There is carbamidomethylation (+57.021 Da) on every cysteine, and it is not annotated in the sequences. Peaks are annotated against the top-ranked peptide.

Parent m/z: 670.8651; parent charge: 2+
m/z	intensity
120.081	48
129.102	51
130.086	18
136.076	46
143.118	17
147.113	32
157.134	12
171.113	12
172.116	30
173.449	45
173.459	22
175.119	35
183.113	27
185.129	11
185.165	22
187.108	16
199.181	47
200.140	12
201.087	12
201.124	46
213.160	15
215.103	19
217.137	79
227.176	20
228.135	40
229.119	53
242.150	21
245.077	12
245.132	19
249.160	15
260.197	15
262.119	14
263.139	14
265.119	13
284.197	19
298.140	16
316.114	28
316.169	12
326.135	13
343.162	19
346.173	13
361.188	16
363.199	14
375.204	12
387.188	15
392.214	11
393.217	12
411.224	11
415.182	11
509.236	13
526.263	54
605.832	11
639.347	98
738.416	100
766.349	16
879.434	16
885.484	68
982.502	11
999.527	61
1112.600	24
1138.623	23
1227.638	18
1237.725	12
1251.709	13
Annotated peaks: 175.119: y1; 363.199: y3; 526.263: y4; 639.347: y5; 738.416: y6; 885.484: y7; 999.527: y8; 1227.638: y10; 229.119: b2; 346.173: y3-NH3; 509.236: y4-NH3; 982.502: y8-NH3; 201.124: a2; 185.165: internal VI-CO; 200.140: internal LN-CO; 213.160: internal VI; 228.135: internal LN; 262.119: internal NF; 265.119: internal YT; 343.162: internal DLN; 361.188: internal NFV; 375.204: internal LNF; 120.081: imm F; 136.076: imm Y
Matches: {"LDLNFVIYTSR": "99%"}
Modified residues: none
Elemental formula: C62H97N15O18
Theoretical neutral mass: 1339.7136 Da
Error: +1.5 ppm
Bonds covered: 9 of 10
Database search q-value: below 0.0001
From protein: ABC transporter, substrate-binding protein, family 5 (HMPREF0397_1636, D5REK1)
Position in protein: 367-377
Stretches of unproven order: T9-S10

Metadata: Organism(s): Fusobacterium nucleatum subsp. nucleatum ATCC 23726. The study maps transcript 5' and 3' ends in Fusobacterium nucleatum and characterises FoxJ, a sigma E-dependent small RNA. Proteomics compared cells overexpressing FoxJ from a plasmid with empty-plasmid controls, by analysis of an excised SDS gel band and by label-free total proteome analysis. Recorded for this sample: strain: ATCC 23726; material: cells; genome: NZ_CP028109.1. The protein sample was treated with trypsin for digestion. Fragmentation by HCD; spectra measured on Orbitrap Fusion.